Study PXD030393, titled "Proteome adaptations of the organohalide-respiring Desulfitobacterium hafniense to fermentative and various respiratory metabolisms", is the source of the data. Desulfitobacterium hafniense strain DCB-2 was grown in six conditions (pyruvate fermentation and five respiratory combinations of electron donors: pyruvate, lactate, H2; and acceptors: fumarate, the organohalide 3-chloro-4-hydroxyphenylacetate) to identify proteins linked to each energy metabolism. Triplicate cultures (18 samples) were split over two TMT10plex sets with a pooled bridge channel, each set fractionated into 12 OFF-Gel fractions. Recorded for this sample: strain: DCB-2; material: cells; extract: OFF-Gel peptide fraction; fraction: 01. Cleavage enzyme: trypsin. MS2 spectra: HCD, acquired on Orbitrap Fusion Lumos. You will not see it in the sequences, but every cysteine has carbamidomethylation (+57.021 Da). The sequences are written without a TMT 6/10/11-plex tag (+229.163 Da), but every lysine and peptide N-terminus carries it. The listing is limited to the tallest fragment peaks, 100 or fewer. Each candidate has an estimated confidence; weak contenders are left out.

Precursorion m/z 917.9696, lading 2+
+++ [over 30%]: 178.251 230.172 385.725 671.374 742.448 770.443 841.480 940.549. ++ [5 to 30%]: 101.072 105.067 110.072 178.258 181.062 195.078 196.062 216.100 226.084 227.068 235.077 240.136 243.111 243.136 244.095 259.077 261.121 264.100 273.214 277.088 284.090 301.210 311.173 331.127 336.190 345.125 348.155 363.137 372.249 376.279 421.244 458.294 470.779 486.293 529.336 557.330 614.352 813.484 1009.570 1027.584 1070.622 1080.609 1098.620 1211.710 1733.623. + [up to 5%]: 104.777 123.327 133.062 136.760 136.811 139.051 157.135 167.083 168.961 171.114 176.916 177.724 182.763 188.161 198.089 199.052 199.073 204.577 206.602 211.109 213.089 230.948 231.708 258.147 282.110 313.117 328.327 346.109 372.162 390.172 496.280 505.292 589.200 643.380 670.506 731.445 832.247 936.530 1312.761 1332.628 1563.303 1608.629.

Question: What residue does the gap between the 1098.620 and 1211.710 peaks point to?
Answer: Measured gap 113.090 versus residue mass 113.084: a match to leucine or isoleucine (L/I).

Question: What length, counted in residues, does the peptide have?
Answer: 17 residues.

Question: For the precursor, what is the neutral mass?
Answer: Taking the proton mass 1.00728 off the m/z and then multiplying by 2 gives 1833.925 Da.

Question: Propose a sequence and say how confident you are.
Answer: AANAGGVAVSALEM[+15.9949]SQN
Confidence: 0.99

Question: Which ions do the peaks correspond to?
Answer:
immonium Q	101.072
y1	133.062
internal VA	171.114
internal SQ-H2O	198.089
internal SQ	216.100
intact tag	230.172
internal M[+15.9949]S	235.077
internal AVS-H2O	240.136
y2-H2O	243.111
internal LE	243.136
y2-NH3	244.095
internal AVS	258.147
internal EM[+15.9949]-H2O	259.077
y2	261.121
a1	273.214
internal EM[+15.9949]	277.088
b1	301.210
y3-NH3	331.127
internal M[+15.9949]SQ-H2O	345.125
y3	348.155
internal M[+15.9949]SQ	363.137
internal LEM[+15.9949]-H2O	372.162
b2	372.249
internal LEM[+15.9949]	390.172
a3	458.294
b3	486.293
a4	529.336
b4	557.330
b5	614.352
a6	643.380
b6	671.374
a7	742.448
b7	770.443
a8	813.484
b8	841.480
b9	940.549
b10-H2O	1009.570
b10	1027.584
a11	1070.622
b11-H2O	1080.609
b11	1098.620
b12	1211.710
y14-NH3	1332.628

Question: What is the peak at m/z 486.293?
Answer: The signal at m/z 486.293 is annotated b3: the first 3 residues (AAN), charge 1+.

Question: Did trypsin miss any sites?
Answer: Missed cleavages: none.

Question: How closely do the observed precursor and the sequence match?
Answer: We calculate m/z 917.9620, so the error is +8.3 ppm.

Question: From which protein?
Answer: Glutamate dehydrogenase (Dhaf_4852, B8G0B1), residues 367 to 383.